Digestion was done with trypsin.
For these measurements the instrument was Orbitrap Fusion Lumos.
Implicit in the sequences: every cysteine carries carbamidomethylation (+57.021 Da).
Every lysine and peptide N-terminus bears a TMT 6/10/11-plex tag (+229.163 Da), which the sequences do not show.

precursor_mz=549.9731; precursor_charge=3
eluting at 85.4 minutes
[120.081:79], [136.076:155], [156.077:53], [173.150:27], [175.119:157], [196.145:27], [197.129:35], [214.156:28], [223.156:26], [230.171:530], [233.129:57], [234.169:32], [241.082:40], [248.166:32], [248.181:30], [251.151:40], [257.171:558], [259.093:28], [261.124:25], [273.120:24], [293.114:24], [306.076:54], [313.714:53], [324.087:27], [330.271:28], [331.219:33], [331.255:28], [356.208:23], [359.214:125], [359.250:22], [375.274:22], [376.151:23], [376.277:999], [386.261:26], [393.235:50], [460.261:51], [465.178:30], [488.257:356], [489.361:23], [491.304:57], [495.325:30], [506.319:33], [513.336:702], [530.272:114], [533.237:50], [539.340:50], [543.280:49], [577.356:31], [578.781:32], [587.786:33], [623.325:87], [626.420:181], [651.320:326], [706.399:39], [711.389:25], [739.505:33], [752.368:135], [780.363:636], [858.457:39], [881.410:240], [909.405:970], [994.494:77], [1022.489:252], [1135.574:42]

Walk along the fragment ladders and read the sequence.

Precursor at m/z 549.9731 and 3+, hence neutral mass 1646.897 Da.

y series, read from the C-terminus, starting from water plus a proton (19.018):
y1 376.277: +357.259 = K(+229.16)
y2 513.336: +137.059 = H
y3 626.420: +113.084 = L/I
y4 739.505: +113.085 = L/I
Between the last y ion and the whole peptide (MH+): 908.40 = a stretch of undetermined residues

b ladder, read from the N-terminal end, beginning with a proton (1.007):
b1 359.214: +358.207 = E with the terminal +229.16
b2 488.257: +129.043 = E
b3 651.320: +163.063 = Y
b4 780.363: +129.043 = E
b5 909.405: +129.042 = E
b6 1022.489: +113.084 = L/I
b7 1135.574: +113.085 = L/I
(MH+ - H2O) less the final b ion: 494.32 = possibly H + K(+229.16)

We match the spectrum to EEYEELLHK, calculated mass 1646.892 Da. The ladders do not distinguish L from I.

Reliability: 0.99
Assigned peaks: 136.076 -> imm(Y), 223.156 -> LH-CO internal, 230.171 -> tag ion, 241.082 -> EE-H2O internal, 251.151 -> LH internal, 257.171 -> y2++, 259.093 -> EE internal, 293.114 -> EY internal, 313.714 -> y3++, 331.219 -> a1+, 359.214 -> b1+, 359.250 -> y1-NH3+, 376.277 -> y1+, 460.261 -> a2+, 488.257 -> b2+, 495.325 -> y2-H2O+, 513.336 -> y2+, 623.325 -> a3+, 626.420 -> y3+, 651.320 -> b3+, 739.505 -> y4+, 752.368 -> a4+, 780.363 -> b4+, 881.410 -> a5+, 909.405 -> b5+, 994.494 -> a6+, 1022.489 -> b6+, 1135.574 -> b7+